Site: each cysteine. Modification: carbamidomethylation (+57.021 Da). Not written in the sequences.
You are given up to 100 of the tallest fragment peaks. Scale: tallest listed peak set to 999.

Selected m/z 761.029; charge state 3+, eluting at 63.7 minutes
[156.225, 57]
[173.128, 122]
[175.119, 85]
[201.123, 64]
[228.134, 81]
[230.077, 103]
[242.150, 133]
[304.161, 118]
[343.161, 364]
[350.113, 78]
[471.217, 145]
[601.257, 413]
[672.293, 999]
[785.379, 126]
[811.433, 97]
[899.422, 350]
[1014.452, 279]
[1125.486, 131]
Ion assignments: y1 +R at 175.119; y2 +E at 304.161; y5 +D[-18.0106]AE at 601.257; y6 +A at 672.293; y7 +L at 785.379; y8 +N at 899.422; y9 +D at 1014.452; b2 +ND at 230.077; b3 +L at 343.161; b4 +Q at 471.217; b7 +LQV at 811.433; y10-NH3 at 1125.486; internal QV at 228.134; internal LQ at 242.150
Top candidate: NDLQLQVQAEQDNLAD[-18.0106]AEER (more likely than not, 75%); NDLQLQVQAEQDNLADAE[-18.0106]ER (less likely, 15%); something unlisted (less likely, 10%)
Source protein: Myosin-7 (Myh7, Q91Z83); Protein positions: 885-904; Precursor neutral mass: 2280.065 Da

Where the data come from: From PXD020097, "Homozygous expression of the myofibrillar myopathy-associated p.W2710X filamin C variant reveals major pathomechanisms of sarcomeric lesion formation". The sample was sourced from Mus musculus. The sample: material: soleus muscle fiber sarcoplasm, laser-microdissected; extract: tryptic digest. enzyme=trypsin. Run on Q Exactive.